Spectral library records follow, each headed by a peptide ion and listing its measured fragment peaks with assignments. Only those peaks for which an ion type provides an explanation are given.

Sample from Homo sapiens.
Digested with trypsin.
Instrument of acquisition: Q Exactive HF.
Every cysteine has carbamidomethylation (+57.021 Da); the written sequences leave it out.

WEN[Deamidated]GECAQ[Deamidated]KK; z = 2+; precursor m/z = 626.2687
102.0552(12) [imm(E)], 129.1022(100) [y1-H2O+], 130.0864(21) [y1-NH3+], 147.1126(33) [y1+], 159.0914(89) [imm(W)], 275.2073(16) [y2+]
288.1344(21) [a2+], 316.1285(16) [b2+], 361.1175(7) [int. ECA], 414.1286(7) [b3-NH3+], 468.7072(7) [y8++], 635.3187(9) [y5+]
821.3830(22) [y7+], 919.3749(7) [y8-NH3+], 936.4081(57) [y8+], 1065.4518(19) [y9+]
Est. probability: 99%

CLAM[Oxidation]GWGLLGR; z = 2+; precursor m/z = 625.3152
133.0428(18) [a1+], 158.0914(16) [y1-NH3+], 159.0908(53) [imm(W)], 175.1185(85) [y1+], 232.1399(23) [y2+], 246.1263(100) [a2+]
274.1234(26) [b2+], 345.1568(34) [b3+], 515.3246(27) [y5+], 701.3981(13) [y6+], 758.4253(41) [y7+], 841.4659(24) [y8-CH4SO+]
912.5000(49) [y9-CH4SO+], 976.4982(25) [y9+]
Est. probability: 99%